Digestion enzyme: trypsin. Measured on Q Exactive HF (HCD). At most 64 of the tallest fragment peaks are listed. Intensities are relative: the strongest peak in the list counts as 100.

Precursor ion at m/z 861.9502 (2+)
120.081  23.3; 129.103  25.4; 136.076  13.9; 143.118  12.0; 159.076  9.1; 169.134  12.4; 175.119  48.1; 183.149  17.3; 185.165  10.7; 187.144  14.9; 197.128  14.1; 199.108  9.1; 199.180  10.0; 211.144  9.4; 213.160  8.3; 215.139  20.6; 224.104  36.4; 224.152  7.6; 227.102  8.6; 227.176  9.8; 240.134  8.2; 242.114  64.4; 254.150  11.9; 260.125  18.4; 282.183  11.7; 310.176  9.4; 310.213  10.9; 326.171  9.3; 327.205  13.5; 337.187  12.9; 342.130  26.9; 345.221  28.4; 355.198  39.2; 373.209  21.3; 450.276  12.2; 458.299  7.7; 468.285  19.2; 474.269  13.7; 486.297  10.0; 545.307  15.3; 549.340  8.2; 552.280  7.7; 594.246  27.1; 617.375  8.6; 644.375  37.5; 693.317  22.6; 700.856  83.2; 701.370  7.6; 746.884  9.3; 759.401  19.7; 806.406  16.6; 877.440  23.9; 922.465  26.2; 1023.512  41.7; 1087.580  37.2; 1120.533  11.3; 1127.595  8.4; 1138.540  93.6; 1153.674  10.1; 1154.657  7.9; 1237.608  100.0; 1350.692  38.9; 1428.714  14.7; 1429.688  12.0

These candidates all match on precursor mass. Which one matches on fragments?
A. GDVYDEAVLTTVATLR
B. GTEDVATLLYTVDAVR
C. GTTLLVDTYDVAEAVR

Choose C, GTTLLVDTYDVAEAVR. Ion types: b and y; matched: 1 for A, 3 for B and 14 for C.

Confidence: near certain
Peak annotations:
136.08  Y immonium
159.08  b2
175.12  y1
185.17  internal LV-CO
187.14  internal TL-CO
197.13  internal TL-H2O
199.18  internal LL-CO
213.16  internal LV
215.14  internal TL
227.18  internal LL
242.11  b3-H2O
260.13  b3
355.20  b4-H2O
373.21  b4
458.30  a5
468.29  b5-H2O
474.27  y4
486.30  b5
545.31  y5
644.38  y6
759.40  y7
922.47  y8
1023.51  y9
1120.53  y10-H2O
1138.54  y10
1237.61  y11
1350.69  y12